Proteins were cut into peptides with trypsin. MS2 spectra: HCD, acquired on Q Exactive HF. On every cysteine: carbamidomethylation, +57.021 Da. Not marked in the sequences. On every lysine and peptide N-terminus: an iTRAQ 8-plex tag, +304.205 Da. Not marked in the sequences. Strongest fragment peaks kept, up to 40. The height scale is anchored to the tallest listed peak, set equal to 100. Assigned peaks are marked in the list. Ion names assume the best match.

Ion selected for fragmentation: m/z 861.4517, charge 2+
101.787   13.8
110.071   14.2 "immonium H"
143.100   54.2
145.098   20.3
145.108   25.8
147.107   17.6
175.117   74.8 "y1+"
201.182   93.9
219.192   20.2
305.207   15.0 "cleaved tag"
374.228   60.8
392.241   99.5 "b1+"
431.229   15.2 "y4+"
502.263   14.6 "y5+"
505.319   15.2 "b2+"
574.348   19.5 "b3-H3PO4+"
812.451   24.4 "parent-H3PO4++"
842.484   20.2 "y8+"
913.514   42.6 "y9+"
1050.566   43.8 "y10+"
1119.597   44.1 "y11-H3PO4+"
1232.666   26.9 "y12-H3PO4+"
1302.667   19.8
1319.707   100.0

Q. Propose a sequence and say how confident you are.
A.
1. SIS(ph)HANLLAAANR | firm, 99%